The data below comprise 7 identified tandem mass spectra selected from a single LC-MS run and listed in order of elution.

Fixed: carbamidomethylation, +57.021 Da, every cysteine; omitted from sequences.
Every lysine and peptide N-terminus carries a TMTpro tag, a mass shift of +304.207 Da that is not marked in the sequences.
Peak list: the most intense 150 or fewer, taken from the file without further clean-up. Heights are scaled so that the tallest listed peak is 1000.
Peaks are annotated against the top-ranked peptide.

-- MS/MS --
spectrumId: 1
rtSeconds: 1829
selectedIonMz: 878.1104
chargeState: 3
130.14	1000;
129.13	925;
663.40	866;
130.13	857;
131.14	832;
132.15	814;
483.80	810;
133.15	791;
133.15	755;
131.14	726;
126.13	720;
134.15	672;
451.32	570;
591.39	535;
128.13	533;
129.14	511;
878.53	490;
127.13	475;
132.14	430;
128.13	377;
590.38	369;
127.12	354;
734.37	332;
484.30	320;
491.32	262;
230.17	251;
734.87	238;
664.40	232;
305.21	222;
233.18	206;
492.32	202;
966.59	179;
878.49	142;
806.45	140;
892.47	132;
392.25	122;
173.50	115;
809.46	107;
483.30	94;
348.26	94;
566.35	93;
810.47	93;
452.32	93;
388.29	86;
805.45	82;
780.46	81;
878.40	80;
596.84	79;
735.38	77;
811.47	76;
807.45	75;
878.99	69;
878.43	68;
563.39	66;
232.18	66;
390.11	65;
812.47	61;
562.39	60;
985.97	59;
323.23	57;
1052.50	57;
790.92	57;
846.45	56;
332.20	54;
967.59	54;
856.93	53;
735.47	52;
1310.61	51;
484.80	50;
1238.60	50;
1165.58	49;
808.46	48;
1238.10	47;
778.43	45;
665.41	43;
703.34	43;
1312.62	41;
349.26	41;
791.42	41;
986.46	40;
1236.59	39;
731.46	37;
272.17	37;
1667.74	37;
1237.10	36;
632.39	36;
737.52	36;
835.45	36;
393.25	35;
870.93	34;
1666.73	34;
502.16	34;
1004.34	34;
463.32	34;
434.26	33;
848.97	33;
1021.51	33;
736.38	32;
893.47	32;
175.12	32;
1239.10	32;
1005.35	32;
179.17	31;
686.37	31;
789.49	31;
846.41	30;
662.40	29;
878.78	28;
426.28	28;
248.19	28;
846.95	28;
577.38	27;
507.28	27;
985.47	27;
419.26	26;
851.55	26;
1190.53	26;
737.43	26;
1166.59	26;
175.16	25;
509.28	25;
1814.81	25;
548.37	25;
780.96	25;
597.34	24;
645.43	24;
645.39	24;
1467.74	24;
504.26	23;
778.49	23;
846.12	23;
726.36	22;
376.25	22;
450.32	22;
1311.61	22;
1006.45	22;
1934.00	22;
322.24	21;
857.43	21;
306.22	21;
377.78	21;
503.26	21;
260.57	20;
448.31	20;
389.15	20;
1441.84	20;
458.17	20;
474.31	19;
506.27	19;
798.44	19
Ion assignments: 126.13 = reporter ion, 127.12 = reporter ion, 127.13 = reporter ion, 128.13 = reporter ion, 128.13 = reporter ion, 129.13 = reporter ion, 129.14 = reporter ion, 130.13 = reporter ion, 130.14 = reporter ion, 131.14 = reporter ion, 131.14 = reporter ion, 132.14 = reporter ion, 132.15 = reporter ion, 133.15 = reporter ion, 133.15 = reporter ion, 134.15 = reporter ion, 305.21 = tag ion, 306.22 = tag ion isotope, 332.20 = y3²⁺, 389.15 = int CDL, 390.11 = int CGGD, 426.28 = b2²⁺, 451.32 = y1, 452.32 = y1 isotope, 483.80 = b3²⁺, 484.30 = b3²⁺ isotope, 484.80 = b3²⁺ 2nd isotope, 502.16 = int DPEC, 566.35 = y2, 596.84 = b5²⁺, 597.34 = b5²⁺ isotope, 645.39 = y3-H2O, 663.40 = y3, 664.40 = y3 isotope, 665.41 = y3 2nd isotope, 734.37 = b7²⁺, 734.87 = b7²⁺ isotope, 735.38 = b7²⁺ 2nd isotope, 737.52 = b1, 778.43 = y4, 790.92 = b8²⁺, 791.42 = b8²⁺ isotope, 835.45 = y5, 851.55 = b2, 870.93 = b9²⁺, 892.47 = y6, 893.47 = y6 isotope, 966.59 = b3, 967.59 = b3 isotope, 985.47 = b12²⁺, 985.97 = b12²⁺ isotope, 986.46 = b12²⁺ 2nd isotope, 1052.50 = y7, 1165.58 = y8, 1166.59 = y8 isotope, 1467.74 = b7, 1666.73 = y12, 1667.74 = y12 isotope
Putative peptide: KNDPECDLCGGDPDK
Reliability: near certain, 99%
Other possibilities: none close
Calculated mass: 2631.3090 Da; Taxon: Rattus norvegicus; Observed mass: 2631.309 Da

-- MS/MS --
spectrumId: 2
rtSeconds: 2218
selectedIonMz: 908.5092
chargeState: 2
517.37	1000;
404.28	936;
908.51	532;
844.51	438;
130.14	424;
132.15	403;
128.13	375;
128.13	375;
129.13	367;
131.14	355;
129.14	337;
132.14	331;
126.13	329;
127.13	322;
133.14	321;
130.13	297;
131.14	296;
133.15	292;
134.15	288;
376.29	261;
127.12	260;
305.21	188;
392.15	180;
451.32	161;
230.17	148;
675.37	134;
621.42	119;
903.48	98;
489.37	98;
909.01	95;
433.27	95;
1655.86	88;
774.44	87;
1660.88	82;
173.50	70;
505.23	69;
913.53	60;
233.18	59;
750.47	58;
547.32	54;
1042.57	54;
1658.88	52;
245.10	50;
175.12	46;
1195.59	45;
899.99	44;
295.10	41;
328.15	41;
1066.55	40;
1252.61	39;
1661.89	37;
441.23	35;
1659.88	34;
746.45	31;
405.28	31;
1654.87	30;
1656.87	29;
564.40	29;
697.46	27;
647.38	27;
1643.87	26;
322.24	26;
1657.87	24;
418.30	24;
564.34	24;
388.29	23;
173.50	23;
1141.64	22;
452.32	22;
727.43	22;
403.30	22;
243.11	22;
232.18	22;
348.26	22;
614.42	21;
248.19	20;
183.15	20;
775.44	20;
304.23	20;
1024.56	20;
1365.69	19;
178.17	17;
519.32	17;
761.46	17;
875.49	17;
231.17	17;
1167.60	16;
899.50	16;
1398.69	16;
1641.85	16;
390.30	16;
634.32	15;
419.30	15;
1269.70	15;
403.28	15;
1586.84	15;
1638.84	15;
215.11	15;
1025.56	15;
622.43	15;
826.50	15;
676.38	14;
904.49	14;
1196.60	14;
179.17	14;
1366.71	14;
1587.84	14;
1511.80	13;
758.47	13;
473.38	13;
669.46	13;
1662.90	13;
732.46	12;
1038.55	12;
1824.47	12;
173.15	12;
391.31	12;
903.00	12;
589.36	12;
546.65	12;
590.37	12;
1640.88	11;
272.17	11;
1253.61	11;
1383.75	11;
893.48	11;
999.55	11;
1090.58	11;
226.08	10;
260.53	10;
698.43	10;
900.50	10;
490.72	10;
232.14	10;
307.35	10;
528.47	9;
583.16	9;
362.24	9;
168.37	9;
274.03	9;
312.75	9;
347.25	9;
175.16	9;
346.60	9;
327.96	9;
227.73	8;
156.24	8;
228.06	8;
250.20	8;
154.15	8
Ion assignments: 126.13 = reporter ion, 127.12 = reporter ion, 127.13 = reporter ion, 128.13 = reporter ion, 128.13 = reporter ion, 129.13 = reporter ion, 129.14 = reporter ion, 130.13 = reporter ion, 130.14 = reporter ion, 131.14 = reporter ion, 131.14 = reporter ion, 132.14 = reporter ion, 132.15 = reporter ion, 133.14 = reporter ion, 133.15 = reporter ion, 134.15 = reporter ion, 305.21 = tag ion, 405.28 = a1, 433.27 = b1, 451.32 = y1, 452.32 = y1 isotope, 519.32 = a2, 547.32 = b2, 564.40 = y2, 621.42 = y3, 622.43 = y3 isotope, 647.38 = a3, 675.37 = b3, 676.38 = b3 isotope, 732.46 = y4-H2O, 746.45 = a4, 750.47 = y4, 774.44 = b4, 775.44 = b4 isotope, 875.49 = a5, 899.50 = parent-H2O²⁺, 899.99 = parent-NH3²⁺, 900.50 = parent-NH3²⁺ isotope, 903.48 = b5, 904.49 = b5 isotope, 908.51 = parent²⁺, 909.01 = parent²⁺ isotope, 913.53 = y5, 1024.56 = y6-H2O, 1025.56 = y6-H2O isotope, 1038.55 = a6, 1042.57 = y6, 1066.55 = b6, 1141.64 = y7, 1167.60 = a7, 1195.59 = b7, 1196.60 = b7 isotope, 1252.61 = b8, 1253.61 = b8 isotope, 1269.70 = y8, 1365.69 = b9, 1366.71 = b9 isotope, 1383.75 = y9
Putative peptide: QNQVEYEGLK
Reliability: near certain, 99%
Other possibilities: none close
Calculated mass: 1815.0024 Da; Taxon: Rattus norvegicus; Observed mass: 1815.004 Da

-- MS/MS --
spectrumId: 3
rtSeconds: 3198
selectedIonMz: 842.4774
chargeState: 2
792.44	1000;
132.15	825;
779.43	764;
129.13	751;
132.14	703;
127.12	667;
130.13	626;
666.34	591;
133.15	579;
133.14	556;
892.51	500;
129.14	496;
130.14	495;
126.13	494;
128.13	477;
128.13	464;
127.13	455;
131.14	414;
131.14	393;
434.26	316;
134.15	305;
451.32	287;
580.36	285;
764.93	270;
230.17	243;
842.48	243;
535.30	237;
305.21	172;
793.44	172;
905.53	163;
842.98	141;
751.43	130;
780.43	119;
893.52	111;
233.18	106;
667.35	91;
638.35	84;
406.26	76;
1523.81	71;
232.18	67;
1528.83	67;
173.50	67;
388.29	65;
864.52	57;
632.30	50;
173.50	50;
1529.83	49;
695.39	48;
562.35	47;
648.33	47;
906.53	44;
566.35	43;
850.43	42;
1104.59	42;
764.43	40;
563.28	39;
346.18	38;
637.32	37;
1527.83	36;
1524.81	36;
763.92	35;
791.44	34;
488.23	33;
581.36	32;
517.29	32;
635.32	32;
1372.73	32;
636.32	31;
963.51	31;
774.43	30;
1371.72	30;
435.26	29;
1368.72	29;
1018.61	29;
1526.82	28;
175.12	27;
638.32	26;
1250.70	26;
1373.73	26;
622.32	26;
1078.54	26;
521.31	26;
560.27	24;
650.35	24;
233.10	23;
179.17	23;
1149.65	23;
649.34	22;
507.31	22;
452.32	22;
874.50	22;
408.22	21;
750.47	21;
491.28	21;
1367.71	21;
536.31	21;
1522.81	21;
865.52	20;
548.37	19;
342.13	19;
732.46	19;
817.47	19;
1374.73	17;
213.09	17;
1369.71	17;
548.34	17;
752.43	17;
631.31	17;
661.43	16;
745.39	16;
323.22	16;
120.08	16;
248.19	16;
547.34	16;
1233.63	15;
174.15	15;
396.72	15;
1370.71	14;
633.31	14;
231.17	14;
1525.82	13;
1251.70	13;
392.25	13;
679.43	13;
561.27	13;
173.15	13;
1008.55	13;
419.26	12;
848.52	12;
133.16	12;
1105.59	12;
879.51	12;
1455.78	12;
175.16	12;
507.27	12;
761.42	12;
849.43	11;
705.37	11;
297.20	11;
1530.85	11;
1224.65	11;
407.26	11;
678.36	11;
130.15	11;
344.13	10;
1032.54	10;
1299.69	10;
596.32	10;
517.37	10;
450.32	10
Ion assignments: 126.13 = reporter ion, 127.12 = reporter ion, 127.13 = reporter ion, 128.13 = reporter ion, 128.13 = reporter ion, 129.13 = reporter ion, 129.14 = reporter ion, 130.13 = reporter ion, 130.14 = reporter ion, 130.15 = reporter ion, 131.14 = reporter ion, 131.14 = reporter ion, 132.14 = reporter ion, 132.15 = reporter ion, 133.14 = reporter ion, 133.15 = reporter ion, 133.16 = reporter ion, 134.15 = reporter ion, 213.09 = int PD, 233.10 = int TM, 305.21 = tag ion, 342.13 = int PDE, 346.18 = int TMI, 396.72 = y4²⁺, 406.26 = a1, 407.26 = a1 isotope, 434.26 = b1, 435.26 = b1 isotope, 451.32 = y1, 452.32 = y1 isotope, 507.31 = a2, 517.29 = b2-H2O, 535.30 = b2, 536.31 = b2 isotope, 562.35 = y2-H2O, 580.36 = y2, 581.36 = y2 isotope, 638.35 = a3, 648.33 = b3-H2O, 666.34 = b3, 667.35 = b3 isotope, 678.36 = y3-NH3, 695.39 = y3, 751.43 = a4, 752.43 = a4 isotope, 761.42 = b4-H2O, 774.43 = y4-H2O, 779.43 = b4, 780.43 = b4 isotope, 792.44 = y4, 793.44 = y4 isotope, 842.48 = parent²⁺, 842.98 = parent²⁺ isotope, 864.52 = a5, 865.52 = a5 isotope, 874.50 = b5-H2O, 892.51 = b5, 893.52 = b5 isotope, 905.53 = y5, 906.53 = y5 isotope, 1018.61 = y6, 1104.59 = b7, 1105.59 = b7 isotope, 1149.65 = y7, 1233.63 = b8, 1250.70 = y8, 1251.70 = y8 isotope
Putative peptide: ETMIIPDEK
Reliability: near certain, 99%
Other possibilities: none close
Calculated mass: 1682.9410 Da; Taxon: Rattus norvegicus; Observed mass: 1682.940 Da

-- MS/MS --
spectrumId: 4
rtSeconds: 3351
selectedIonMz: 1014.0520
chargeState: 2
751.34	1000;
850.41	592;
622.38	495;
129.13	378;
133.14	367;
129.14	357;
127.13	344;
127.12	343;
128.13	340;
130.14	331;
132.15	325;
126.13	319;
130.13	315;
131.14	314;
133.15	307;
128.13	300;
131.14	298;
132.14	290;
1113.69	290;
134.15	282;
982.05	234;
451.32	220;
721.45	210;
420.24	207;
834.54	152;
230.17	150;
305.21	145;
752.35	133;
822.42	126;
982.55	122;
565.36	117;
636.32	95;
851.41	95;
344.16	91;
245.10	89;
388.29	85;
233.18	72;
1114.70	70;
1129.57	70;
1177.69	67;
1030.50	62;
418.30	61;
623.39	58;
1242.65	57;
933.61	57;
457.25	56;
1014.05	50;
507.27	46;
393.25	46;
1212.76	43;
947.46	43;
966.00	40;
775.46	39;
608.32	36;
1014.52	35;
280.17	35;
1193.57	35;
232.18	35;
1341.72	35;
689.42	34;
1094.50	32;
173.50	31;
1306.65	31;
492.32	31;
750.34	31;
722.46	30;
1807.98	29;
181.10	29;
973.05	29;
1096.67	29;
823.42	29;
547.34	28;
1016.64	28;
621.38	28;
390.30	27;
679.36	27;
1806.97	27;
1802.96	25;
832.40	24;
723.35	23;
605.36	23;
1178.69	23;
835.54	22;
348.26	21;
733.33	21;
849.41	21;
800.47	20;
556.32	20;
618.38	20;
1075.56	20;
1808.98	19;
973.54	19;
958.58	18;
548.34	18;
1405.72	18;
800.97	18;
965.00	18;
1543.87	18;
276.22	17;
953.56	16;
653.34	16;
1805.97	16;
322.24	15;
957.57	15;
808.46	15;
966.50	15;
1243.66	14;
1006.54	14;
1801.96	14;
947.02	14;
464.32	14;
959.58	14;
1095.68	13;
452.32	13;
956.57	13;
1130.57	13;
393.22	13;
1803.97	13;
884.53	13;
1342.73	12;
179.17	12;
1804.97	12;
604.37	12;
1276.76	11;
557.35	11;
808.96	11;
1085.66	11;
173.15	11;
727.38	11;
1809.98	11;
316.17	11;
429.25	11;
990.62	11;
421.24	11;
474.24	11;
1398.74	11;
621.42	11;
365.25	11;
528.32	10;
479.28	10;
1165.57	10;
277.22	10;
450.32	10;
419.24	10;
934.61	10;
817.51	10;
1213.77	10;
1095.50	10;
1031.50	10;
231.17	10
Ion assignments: 126.13 = reporter ion, 127.12 = reporter ion, 127.13 = reporter ion, 128.13 = reporter ion, 128.13 = reporter ion, 129.13 = reporter ion, 129.14 = reporter ion, 130.13 = reporter ion, 130.14 = reporter ion, 131.14 = reporter ion, 131.14 = reporter ion, 132.14 = reporter ion, 132.15 = reporter ion, 133.14 = reporter ion, 133.15 = reporter ion, 134.15 = reporter ion, 245.10 = int PM(ox), 305.21 = tag ion, 344.16 = int VPM(ox), 420.24 = b1, 421.24 = b1 isotope, 451.32 = y1, 452.32 = y1 isotope, 457.25 = int PM(ox)VL, 479.28 = a2, 507.27 = b2, 548.34 = y2-NH3, 556.32 = int PM(ox)VLV, 565.36 = y2, 604.37 = y3-H2O, 605.36 = y3-NH3, 608.32 = a3, 622.38 = y3, 623.39 = y3 isotope, 636.32 = b3, 721.45 = y4, 722.46 = y4 isotope, 723.35 = a4, 733.33 = b4-H2O, 751.34 = b4, 752.35 = b4 isotope, 817.51 = y5-NH3, 822.42 = a5, 823.42 = a5 isotope, 832.40 = b5-H2O, 834.54 = y5, 835.54 = y5 isotope, 850.41 = b5, 851.41 = b5 isotope, 933.61 = y6, 934.61 = y6 isotope, 947.46 = b6, 982.05 = parent-CH4SO²⁺, 982.55 = parent-CH4SO²⁺ isotope, 1014.05 = parent²⁺, 1016.64 = y7-CH4SO, 1030.50 = b7-CH4SO, 1031.50 = b7-CH4SO isotope, 1094.50 = b7, 1095.50 = b7 isotope, 1113.69 = y8-CH4SO, 1114.70 = y8-CH4SO isotope, 1129.57 = b8-CH4SO, 1130.57 = b8-CH4SO isotope, 1165.57 = a8, 1177.69 = y8, 1178.69 = y8 isotope, 1193.57 = b8, 1212.76 = y9-CH4SO, 1213.77 = y9-CH4SO isotope, 1242.65 = b9-CH4SO, 1243.66 = b9-CH4SO isotope, 1276.76 = y9, 1306.65 = b9, 1341.72 = b10-CH4SO, 1342.73 = b10-CH4SO isotope, 1398.74 = b11-CH4SO, 1405.72 = b10, 1543.87 = y12-CH4SO
Putative peptide: DSEDVPM(ox)VLVGNK
Reliability: near certain, 99%
Other possibilities: none close
Calculated mass: 2026.0902 Da; Taxon: Rattus norvegicus; Observed mass: 2026.089 Da

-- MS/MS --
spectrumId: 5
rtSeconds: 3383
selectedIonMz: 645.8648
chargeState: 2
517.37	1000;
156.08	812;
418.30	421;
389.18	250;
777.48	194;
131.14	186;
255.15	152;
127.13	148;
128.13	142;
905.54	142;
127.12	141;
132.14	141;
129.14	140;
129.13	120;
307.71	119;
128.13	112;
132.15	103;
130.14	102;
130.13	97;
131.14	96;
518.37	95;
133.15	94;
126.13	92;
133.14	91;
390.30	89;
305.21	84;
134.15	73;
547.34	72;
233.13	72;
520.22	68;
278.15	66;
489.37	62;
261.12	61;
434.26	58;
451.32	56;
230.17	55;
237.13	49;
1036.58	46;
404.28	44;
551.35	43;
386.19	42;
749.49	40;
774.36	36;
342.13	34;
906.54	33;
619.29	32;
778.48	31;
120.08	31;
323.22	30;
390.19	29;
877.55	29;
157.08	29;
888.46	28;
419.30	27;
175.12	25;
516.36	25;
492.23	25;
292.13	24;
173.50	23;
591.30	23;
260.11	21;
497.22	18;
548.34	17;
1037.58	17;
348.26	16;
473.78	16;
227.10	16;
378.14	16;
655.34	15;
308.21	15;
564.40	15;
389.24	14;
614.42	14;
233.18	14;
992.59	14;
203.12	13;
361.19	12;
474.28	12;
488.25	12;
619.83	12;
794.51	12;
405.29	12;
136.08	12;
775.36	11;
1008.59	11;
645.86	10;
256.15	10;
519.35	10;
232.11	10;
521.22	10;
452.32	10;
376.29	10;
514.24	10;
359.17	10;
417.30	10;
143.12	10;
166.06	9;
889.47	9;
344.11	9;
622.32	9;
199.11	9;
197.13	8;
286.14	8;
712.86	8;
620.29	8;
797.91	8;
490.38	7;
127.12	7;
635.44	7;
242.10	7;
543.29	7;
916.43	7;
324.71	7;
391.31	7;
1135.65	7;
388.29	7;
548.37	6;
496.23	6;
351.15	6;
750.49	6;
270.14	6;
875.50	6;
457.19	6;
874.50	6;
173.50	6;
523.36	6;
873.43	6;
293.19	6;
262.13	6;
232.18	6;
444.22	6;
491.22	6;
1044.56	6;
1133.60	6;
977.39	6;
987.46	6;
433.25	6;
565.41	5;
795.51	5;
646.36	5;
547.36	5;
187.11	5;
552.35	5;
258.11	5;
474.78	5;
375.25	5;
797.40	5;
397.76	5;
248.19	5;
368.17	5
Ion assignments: 126.13 = reporter ion, 127.12 = reporter ion, 127.12 = reporter ion, 127.13 = reporter ion, 128.13 = reporter ion, 128.13 = reporter ion, 129.13 = reporter ion, 129.14 = reporter ion, 130.13 = reporter ion, 130.14 = reporter ion, 131.14 = reporter ion, 131.14 = reporter ion, 132.14 = reporter ion, 132.15 = reporter ion, 133.14 = reporter ion, 133.15 = reporter ion, 134.15 = reporter ion, 136.08 = imm(Y), 156.08 = y1, 157.08 = y1 isotope, 197.13 = int VP, 232.11 = int QM-CO, 233.13 = int PY-CO, 237.13 = y2-H2O, 255.15 = y2, 256.15 = y2 isotope, 260.11 = int QM, 261.12 = int PY, 262.13 = int PY isotope, 292.13 = int YQ, 305.21 = tag ion, 359.17 = int QMV, 368.17 = y3-H2O, 386.19 = y3, 389.18 = int PYQ, 390.19 = int PYQ isotope, 390.30 = a1, 391.31 = a1 isotope, 418.30 = b1, 419.30 = b1 isotope, 488.25 = int VPYQ, 489.37 = a2, 490.38 = a2 isotope, 496.23 = y4-H2O, 497.22 = y4-NH3, 514.24 = y4, 517.37 = b2, 518.37 = b2 isotope, 520.22 = int PYQM, 521.22 = int PYQM isotope, 614.42 = b3, 619.29 = int PYQMV, 620.29 = int PYQMV isotope, 645.86 = parent²⁺, 646.36 = parent²⁺ isotope, 749.49 = a4, 750.49 = a4 isotope, 774.36 = y6, 775.36 = y6 isotope, 777.48 = b4, 778.48 = b4 isotope, 873.43 = y7, 877.55 = a5, 905.54 = b5, 906.54 = b5 isotope, 1008.59 = a6, 1036.58 = b6, 1037.58 = b6 isotope, 1135.65 = b7
Putative peptide: LVPYQMVH
Reliability: near certain, 99%
Other possibilities: none close
Calculated mass: 1289.7127 Da; Taxon: Rattus norvegicus; Observed mass: 1289.715 Da

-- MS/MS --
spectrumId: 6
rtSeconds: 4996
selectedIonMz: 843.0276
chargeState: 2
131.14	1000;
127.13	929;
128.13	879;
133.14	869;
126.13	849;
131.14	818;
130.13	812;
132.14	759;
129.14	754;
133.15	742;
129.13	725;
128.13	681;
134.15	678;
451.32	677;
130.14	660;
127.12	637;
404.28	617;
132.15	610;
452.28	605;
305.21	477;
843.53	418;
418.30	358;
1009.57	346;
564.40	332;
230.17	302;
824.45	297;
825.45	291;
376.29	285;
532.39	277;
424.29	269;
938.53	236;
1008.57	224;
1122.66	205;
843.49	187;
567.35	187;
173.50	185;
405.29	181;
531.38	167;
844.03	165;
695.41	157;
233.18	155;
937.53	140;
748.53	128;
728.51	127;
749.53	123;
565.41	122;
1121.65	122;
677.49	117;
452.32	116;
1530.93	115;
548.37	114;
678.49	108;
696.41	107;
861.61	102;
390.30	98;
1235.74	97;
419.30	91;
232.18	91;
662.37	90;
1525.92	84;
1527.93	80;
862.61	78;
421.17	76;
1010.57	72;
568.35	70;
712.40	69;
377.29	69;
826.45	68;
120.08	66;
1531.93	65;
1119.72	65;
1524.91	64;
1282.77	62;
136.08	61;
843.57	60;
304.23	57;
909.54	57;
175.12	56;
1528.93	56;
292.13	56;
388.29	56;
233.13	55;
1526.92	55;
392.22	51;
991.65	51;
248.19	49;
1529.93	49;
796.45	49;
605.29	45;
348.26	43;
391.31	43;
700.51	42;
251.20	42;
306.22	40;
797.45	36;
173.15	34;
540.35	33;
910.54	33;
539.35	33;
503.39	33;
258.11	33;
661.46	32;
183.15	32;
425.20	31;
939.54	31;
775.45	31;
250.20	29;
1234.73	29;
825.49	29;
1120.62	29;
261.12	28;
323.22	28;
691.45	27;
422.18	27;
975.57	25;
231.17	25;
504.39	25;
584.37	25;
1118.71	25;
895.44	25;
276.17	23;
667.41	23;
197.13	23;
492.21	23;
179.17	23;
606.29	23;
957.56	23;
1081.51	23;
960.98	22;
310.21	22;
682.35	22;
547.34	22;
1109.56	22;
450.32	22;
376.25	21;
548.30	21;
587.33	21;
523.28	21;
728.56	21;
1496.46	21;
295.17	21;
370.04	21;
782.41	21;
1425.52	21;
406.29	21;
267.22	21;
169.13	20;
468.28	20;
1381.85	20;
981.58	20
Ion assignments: 126.13 = reporter ion, 127.12 = reporter ion, 127.13 = reporter ion, 128.13 = reporter ion, 128.13 = reporter ion, 129.13 = reporter ion, 129.14 = reporter ion, 130.13 = reporter ion, 130.14 = reporter ion, 131.14 = reporter ion, 131.14 = reporter ion, 132.14 = reporter ion, 132.15 = reporter ion, 133.14 = reporter ion, 133.15 = reporter ion, 134.15 = reporter ion, 136.08 = imm(Y), 305.21 = tag ion, 306.22 = tag ion isotope, 376.29 = a1, 377.29 = a1 isotope, 404.28 = b1, 405.29 = b1 isotope, 406.29 = b1 2nd isotope, 421.17 = int YQE, 422.18 = int YQE isotope, 451.32 = y1, 452.32 = y1 isotope, 539.35 = a2, 564.40 = y2, 565.41 = y2 isotope, 567.35 = b2, 568.35 = b2 isotope, 667.41 = a3, 677.49 = y3, 695.41 = b3, 696.41 = b3 isotope, 748.53 = y4, 749.53 = y4 isotope, 796.45 = a4, 797.45 = a4 isotope, 824.45 = b4, 825.45 = b4 isotope, 826.45 = b4 2nd isotope, 861.61 = y5, 862.61 = y5 isotope, 909.54 = a5, 910.54 = a5 isotope, 937.53 = b5, 1008.57 = b6, 1118.71 = y7, 1121.65 = b7, 1234.73 = b8
Putative peptide: VYQEIAILK
Reliability: near certain, 99%
Other possibilities: none close
Calculated mass: 1684.0420 Da; Observed mass: 1684.041 Da

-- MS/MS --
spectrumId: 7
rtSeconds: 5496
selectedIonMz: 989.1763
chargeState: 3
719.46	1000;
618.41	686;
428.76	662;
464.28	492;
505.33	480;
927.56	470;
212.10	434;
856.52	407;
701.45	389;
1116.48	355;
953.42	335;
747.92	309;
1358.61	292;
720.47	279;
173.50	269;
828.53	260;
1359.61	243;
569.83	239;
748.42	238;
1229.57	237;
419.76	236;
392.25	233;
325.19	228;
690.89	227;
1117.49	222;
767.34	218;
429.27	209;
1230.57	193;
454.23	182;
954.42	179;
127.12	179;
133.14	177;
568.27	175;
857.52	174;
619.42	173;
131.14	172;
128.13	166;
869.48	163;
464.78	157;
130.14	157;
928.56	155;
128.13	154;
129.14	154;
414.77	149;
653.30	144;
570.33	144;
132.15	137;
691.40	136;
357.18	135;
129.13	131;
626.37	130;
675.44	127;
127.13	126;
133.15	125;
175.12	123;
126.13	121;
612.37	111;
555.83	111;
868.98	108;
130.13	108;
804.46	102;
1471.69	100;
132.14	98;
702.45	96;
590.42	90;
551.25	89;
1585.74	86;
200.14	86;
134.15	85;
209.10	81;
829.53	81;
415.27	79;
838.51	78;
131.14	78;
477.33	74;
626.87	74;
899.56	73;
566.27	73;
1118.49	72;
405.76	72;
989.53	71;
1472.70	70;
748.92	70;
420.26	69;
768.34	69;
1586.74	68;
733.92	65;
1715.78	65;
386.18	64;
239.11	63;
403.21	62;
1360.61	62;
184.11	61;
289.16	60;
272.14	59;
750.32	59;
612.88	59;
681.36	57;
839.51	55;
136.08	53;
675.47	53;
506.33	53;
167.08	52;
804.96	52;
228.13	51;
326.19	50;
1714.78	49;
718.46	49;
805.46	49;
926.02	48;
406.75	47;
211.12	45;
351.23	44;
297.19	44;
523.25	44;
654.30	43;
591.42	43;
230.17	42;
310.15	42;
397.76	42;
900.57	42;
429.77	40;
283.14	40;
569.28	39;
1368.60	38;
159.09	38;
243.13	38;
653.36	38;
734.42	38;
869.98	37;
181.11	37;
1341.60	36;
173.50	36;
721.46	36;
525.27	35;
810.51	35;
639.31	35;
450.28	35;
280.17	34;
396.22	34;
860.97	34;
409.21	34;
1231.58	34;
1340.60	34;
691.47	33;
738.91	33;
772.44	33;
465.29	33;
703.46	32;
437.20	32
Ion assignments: 126.13 = reporter ion, 127.12 = reporter ion, 127.13 = reporter ion, 128.13 = reporter ion, 128.13 = reporter ion, 129.13 = reporter ion, 129.14 = reporter ion, 130.13 = reporter ion, 130.14 = reporter ion, 131.14 = reporter ion, 131.14 = reporter ion, 132.14 = reporter ion, 132.15 = reporter ion, 133.14 = reporter ion, 133.15 = reporter ion, 134.15 = reporter ion, 136.08 = imm(Y), 159.09 = imm(W), 175.12 = y1, 181.11 = int HA-CO, 184.11 = int PN-CO, 200.14 = int NL-CO, 209.10 = int HA, 211.12 = int TH-CO, 212.10 = int PN, 228.13 = int NL, 239.11 = int TH, 243.13 = int LE, 272.14 = y2-NH3, 283.14 = int APN, 289.16 = y2, 310.15 = int THA, 325.19 = int PNL, 326.19 = int PNL isotope, 357.18 = int NLE, 386.18 = y3-NH3, 392.25 = b1, 396.22 = int APNL, 403.21 = y3, 419.76 = b5-H2O²⁺, 420.26 = b5-H2O²⁺ isotope, 428.76 = b5²⁺, 429.27 = b5²⁺ isotope, 429.77 = b5²⁺ 2nd isotope, 454.23 = int PNLE, 464.28 = b6²⁺, 464.78 = b6²⁺ isotope, 465.29 = int LITH, 477.33 = a2, 505.33 = b2, 506.33 = b2 isotope, 566.27 = y4, 568.27 = int PNLEN, 569.28 = int PNLEN isotope, 569.83 = b8²⁺, 570.33 = b8²⁺ isotope, 590.42 = a3, 591.42 = a3 isotope, 618.41 = b3, 619.42 = b3 isotope, 626.37 = b9²⁺, 626.87 = b9²⁺ isotope, 653.30 = y5, 654.30 = y5 isotope, 681.36 = int PNLENI, 690.89 = b10²⁺, 691.40 = b10²⁺ isotope, 691.47 = a4, 701.45 = b4-H2O, 702.45 = b4-H2O isotope, 703.46 = b4-H2O 2nd isotope, 719.46 = b4, 720.47 = b4 isotope, 721.46 = b4 2nd isotope, 738.91 = b11-H2O²⁺, 747.92 = b11²⁺, 748.42 = b11²⁺ isotope, 748.92 = b11²⁺ 2nd isotope, 750.32 = y6-NH3, 767.34 = y6, 768.34 = y6 isotope, 804.46 = b12²⁺, 804.96 = b12²⁺ isotope, 805.46 = b12²⁺ 2nd isotope, 828.53 = a5, 829.53 = a5 isotope, 838.51 = b5-H2O, 839.51 = b5-H2O isotope, 856.52 = b5, 857.52 = b5 isotope, 868.98 = b13²⁺, 869.48 = b13²⁺ isotope, 869.98 = b13²⁺ 2nd isotope, 899.56 = a6, 900.57 = a6 isotope, 927.56 = b6, 928.56 = b6 isotope, 953.42 = y7, 954.42 = y7 isotope, 1116.48 = y8, 1117.49 = y8 isotope, 1118.49 = y8 2nd isotope, 1229.57 = y9, 1230.57 = y9 isotope, 1231.58 = y9 2nd isotope, 1340.60 = y10-H2O, 1341.60 = y10-NH3, 1358.61 = y10, 1359.61 = y10 isotope, 1360.61 = y10 2nd isotope, 1471.69 = y11, 1472.70 = y11 isotope, 1585.74 = y12, 1586.74 = y12 isotope, 1714.78 = y13, 1715.78 = y13 isotope
Putative peptide: SLITHAPNLENIELYWNSYNNR
Reliability: near certain, 99%
Other possibilities: none close
Calculated mass: 2964.5055 Da; Taxon: Rattus norvegicus; Observed mass: 2964.507 Da

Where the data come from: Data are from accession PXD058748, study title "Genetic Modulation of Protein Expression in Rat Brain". The biological material was derived from Rattus norvegicus. enzyme=trypsin. Which instrument and fragmentation? Orbitrap Fusion and HCD.